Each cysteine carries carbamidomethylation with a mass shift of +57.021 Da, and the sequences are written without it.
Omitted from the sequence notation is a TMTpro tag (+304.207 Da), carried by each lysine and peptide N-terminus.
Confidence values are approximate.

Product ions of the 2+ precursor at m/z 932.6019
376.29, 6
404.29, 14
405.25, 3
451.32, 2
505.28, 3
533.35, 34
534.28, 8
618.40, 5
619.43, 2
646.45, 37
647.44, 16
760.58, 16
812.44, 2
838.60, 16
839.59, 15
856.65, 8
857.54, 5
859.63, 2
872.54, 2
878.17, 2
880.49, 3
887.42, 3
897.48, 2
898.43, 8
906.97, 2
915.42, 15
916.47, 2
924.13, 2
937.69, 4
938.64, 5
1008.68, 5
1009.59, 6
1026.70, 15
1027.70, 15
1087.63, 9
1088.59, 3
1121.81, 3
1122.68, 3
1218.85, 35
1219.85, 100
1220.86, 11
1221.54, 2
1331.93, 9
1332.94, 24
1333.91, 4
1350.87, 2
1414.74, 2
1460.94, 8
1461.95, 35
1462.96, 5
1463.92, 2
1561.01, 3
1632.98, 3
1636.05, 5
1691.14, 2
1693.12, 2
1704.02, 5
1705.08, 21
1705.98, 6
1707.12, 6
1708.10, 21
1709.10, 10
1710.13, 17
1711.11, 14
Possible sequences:
  VELPLAVPLILAGVR (prob. 99%)
Formula: C82[13C]7H155N19[15N]2O21; Calculated mass: 1863.1882 Da; Error: +0.6 ppm; Cleavages seen: 8 of 14; Organism: Streptomyces formicae
What each peak is: b3 = 646.45; y12 = 1218.85; b2 = 533.35; b3 iso1 = 647.44; y8 or b5-H2O = 838.60; b7 = 1026.70; b1 = 404.29; y13 = 1331.93; b5 = 856.65; y14 = 1460.94; b2 iso1 = 534.28; a1 = 376.29; a3 = 618.40; b11 = 1462.96; b5 iso1 = 857.54; y9 = 937.69; b1 iso1 = 405.25; y11 = 1121.81; a2 = 505.28; b11 iso1 = 1463.92

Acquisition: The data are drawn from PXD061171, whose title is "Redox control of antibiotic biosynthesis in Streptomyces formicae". The sample material stems from Streptomyces formicae. Sample conditions: material: whole-cell biomass; medium: SFM agar; time: 5 days growth. Enzyme: trypsin. Mass spectrometer Orbitrap Eclipse, fragmentation CID. The fragment scans are low resolution (about ±0.5 m/z).